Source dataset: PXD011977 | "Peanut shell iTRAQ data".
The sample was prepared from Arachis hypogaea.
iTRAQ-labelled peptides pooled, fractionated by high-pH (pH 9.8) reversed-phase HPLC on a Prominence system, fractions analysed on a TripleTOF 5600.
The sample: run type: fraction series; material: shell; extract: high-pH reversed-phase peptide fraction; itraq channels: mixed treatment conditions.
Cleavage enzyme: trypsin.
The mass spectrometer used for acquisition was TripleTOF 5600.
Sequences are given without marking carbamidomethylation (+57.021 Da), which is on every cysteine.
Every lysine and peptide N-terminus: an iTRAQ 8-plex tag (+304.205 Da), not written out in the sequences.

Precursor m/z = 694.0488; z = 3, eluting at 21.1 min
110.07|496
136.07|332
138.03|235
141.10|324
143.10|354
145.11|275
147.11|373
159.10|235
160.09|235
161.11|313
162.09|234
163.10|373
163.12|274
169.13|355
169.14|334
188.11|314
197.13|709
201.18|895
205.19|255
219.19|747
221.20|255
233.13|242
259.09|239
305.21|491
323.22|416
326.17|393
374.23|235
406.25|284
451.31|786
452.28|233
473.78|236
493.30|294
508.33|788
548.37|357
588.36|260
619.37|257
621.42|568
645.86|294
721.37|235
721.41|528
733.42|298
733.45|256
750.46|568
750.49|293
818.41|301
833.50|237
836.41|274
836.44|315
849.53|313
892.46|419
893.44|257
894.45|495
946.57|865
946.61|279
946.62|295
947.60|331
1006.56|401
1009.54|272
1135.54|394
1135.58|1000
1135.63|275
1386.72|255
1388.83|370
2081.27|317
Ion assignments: internal EPV = 326.17 | b1 = 406.25 | y6++ = 473.78 | b2 = 493.30 | y2 = 508.33 | b3-H2O = 588.36 | y3 = 621.42 | b4 = 721.41 | y4-NH3 = 733.45 | y4 = 750.46 | b5-NH3 = 818.41 | y5 = 849.53 | b6 = 892.46 | y6 = 946.57
Ranking:
1) TSIDNGLEPVEIKG (99%)
Molecular formula: C77[13C]14H154N22[15N]2O30
Calculated monoisotopic mass: 2079.1673 Da
Matched intensity: 25%
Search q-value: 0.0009
Stretches of unproven order: I3-D4, N5-G6, L7-E8, K13-G14